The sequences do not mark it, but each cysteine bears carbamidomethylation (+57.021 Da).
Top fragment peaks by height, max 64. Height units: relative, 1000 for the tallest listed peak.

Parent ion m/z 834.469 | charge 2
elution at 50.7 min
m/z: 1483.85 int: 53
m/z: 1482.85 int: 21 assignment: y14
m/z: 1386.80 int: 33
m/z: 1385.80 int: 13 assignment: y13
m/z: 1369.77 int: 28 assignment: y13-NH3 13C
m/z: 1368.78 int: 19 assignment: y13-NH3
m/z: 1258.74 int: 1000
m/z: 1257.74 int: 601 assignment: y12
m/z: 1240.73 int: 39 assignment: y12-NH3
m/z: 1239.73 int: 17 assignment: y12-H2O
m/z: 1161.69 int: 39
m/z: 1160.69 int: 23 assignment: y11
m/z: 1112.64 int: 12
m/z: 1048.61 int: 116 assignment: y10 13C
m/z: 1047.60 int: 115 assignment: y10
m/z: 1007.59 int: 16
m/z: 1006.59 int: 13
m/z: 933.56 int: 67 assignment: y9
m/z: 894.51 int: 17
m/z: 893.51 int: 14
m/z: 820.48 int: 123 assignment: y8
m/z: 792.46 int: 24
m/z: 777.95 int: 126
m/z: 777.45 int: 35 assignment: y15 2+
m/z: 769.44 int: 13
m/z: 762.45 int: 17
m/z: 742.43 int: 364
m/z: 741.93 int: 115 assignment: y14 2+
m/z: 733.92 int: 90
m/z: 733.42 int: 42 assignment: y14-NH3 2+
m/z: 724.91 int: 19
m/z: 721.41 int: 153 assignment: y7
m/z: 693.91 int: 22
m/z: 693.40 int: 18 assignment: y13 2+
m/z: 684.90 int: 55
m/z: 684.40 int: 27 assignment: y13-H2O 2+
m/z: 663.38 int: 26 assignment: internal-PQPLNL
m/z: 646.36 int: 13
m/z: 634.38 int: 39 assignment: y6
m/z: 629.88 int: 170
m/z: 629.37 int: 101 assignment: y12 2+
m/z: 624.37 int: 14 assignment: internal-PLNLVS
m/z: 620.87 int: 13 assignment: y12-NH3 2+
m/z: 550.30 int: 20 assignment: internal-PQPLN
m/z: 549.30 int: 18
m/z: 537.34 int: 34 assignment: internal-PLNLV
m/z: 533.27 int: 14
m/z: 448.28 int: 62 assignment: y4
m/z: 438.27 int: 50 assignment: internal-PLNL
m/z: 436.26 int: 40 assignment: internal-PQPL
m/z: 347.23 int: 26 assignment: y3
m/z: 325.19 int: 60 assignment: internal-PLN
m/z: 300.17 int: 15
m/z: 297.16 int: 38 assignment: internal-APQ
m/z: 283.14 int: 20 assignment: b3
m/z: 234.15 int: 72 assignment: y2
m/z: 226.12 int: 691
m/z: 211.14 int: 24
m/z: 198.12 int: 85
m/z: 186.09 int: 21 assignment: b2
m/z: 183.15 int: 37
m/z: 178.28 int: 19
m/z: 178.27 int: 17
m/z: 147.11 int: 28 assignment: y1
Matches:
  (+43.01)-AAPQPLNLVSSVTLSK | probable, 85%
Mods: carbamylation on the N-terminus
Molecular formula: C73H126N20O24
Calculated mass: 1666.9254 Da
Backbone bonds with an ion: 14 of 15
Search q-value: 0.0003
Order not fixed by the main ion series: S11-V12

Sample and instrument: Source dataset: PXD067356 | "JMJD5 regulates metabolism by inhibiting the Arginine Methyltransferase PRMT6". The study covers Homo sapiens and Mus musculus. Sample conditions: genotype: JMJD5 catalytically dead mutant. Protein cleavage by trypsin. The fragmentation method was HCD, and the measurements were made on Orbitrap Fusion Lumos.